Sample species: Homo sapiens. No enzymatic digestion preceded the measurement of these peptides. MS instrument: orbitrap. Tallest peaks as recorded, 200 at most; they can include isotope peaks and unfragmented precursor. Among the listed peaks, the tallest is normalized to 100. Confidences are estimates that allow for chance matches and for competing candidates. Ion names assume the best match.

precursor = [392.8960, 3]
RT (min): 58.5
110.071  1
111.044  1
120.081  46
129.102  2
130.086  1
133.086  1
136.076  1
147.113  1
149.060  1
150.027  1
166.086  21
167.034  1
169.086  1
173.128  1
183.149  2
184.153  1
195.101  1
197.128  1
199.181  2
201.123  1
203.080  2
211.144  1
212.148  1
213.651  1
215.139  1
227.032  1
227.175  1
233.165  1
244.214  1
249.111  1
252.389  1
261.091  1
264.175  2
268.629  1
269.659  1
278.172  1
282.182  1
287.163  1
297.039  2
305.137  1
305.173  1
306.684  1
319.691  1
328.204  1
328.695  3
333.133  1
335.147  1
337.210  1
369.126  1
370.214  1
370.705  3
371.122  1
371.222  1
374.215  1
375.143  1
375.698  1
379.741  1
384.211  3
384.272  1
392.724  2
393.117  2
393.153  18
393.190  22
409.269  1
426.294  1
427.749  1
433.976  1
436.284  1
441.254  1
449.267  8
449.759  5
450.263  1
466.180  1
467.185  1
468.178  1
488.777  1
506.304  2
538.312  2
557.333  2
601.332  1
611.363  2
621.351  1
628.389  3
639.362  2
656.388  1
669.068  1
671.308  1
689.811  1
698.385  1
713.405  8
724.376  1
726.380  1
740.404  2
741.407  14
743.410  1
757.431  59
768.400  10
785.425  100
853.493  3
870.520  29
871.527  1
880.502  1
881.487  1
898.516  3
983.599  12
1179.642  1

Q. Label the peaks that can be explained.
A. 120.081 = immonium F, 166.086 = y1, 199.181 = internal IL-28, 213.651 = b3(2+), 227.175 = internal IL, 269.659 = b4-17(2+), 278.172 = b4(2+), 319.691 = b5-18(2+), 328.695 = b5(2+), 384.211 = b6-18(2+), 409.269 = b3-17, 426.294 = b3, 449.759 = b7(2+), 450.263 = b7(2+)+i, 506.304 = b8(2+), 538.312 = b4-17, 628.389 = a5, 639.362 = b5-17, 656.388 = b5, 757.431 = a6, 768.400 = b6-17, 785.425 = b6, 870.520 = a7, 871.527 = a7+i, 880.502 = b7-18, 881.487 = b7-17, 898.516 = b7

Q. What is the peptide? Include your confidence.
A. RLRETEILF
Estimated probability: 0.99
Alternatives: nothing close

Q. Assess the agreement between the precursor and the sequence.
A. Calc. m/z 392.8960, error -0.1 ppm.